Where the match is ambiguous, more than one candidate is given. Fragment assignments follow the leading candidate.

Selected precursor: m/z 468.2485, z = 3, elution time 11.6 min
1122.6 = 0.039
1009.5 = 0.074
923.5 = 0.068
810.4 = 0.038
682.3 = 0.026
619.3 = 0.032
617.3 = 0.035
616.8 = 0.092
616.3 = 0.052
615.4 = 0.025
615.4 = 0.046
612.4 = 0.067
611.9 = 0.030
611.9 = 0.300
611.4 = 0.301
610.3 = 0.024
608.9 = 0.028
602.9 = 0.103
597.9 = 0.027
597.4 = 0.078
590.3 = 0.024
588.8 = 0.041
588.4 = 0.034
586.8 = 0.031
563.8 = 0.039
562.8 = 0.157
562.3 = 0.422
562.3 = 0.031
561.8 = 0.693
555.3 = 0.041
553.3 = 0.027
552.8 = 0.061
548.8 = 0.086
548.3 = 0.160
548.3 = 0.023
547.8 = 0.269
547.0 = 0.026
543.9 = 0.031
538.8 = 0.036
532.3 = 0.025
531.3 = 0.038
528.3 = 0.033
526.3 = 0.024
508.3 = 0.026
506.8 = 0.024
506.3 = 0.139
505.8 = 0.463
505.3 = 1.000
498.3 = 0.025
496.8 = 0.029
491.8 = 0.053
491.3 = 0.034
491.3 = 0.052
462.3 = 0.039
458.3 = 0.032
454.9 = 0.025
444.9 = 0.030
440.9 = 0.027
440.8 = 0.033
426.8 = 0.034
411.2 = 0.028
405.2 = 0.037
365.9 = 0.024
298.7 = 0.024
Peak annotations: 615.4 is b6, 405.2 is b8++ +HG, 440.8 is b9++ +A, 1009.5 is b10 +E, 505.3 is b10++, 1122.6 is b11 +I, 561.8 is b11++, 611.4 is b12++ +V
Possible peptides:
1. AKAKTDHGAEIVY (99%)
Modified residues: none; Elemental formula: C62H99N17O20; Precursor error: -1.1 ppm; Explained intensity: 37%; Bond coverage: 6 of 12; Protein match: Microtubule-associated protein tau (MAPT, P10636); Protein positions: 699-711; Taxon: Homo sapiens; Precursor neutral mass: 1401.724 Da; Peptide ends: one end was not made by the enzyme; Stretches of unproven order: A1-D6, H7-G8

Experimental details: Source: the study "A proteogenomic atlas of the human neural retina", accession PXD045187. Source organism: Homo sapiens. The proteins were cleaved with chymotrypsin. Instrument = timsTOF Pro 2. Fragment masses are of low resolution, good to about 0.5 m/z.